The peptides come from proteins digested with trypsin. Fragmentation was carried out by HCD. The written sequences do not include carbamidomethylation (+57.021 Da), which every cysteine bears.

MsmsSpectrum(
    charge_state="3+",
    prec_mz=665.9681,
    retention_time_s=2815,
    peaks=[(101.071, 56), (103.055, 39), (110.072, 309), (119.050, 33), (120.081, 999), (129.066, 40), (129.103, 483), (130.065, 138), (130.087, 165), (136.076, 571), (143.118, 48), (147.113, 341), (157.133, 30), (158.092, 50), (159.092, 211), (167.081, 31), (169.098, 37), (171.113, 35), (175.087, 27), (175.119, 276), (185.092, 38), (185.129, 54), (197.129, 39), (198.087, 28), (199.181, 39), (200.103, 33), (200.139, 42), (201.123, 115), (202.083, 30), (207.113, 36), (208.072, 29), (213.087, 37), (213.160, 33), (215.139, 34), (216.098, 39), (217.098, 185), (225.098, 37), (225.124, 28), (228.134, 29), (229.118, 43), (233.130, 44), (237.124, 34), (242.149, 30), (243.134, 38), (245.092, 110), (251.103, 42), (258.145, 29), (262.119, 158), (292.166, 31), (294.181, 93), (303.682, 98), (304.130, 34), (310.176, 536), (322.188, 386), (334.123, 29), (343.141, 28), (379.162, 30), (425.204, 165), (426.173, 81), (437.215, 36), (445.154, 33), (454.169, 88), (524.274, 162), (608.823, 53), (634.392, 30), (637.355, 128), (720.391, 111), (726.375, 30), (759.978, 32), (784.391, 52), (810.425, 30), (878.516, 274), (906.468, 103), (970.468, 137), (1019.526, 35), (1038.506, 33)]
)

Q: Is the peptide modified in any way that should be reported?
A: Yes. Modification(s): oxidation on M11.

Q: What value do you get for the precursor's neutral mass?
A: A neutral mass of 1994.882 Da follows from (m/z − 1.00728) × 3.

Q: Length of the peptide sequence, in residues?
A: Peptide length = 16 residues.

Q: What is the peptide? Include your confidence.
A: FNSGTYNNQWM(ox)IVDYK
Probability correct: 0.99

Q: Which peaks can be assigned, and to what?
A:
101.07  immonium Q
120.08  immonium F
129.10  y1-H2O
130.09  y1-NH3
136.08  immonium Y
147.11  y1
159.09  immonium W
202.08  internal-NS
213.16  internal-IV
245.09  b2-NH3
262.12  b2
292.17  y2-H2O
310.18  y2
334.12  internal-WM(ox)
379.16  internal-TYN
425.20  y3
524.27  y4
637.36  y5
720.39  y6-CH4SO
784.39  y6
906.47  y7-CH4SO
970.47  y7

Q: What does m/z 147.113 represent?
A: The annotation at m/z 147.113 is y1, which stands for the last residue (K), charge 1+.

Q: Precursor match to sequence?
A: The error is -0.4 ppm relative to the theoretical m/z of 665.9684.

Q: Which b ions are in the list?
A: b2.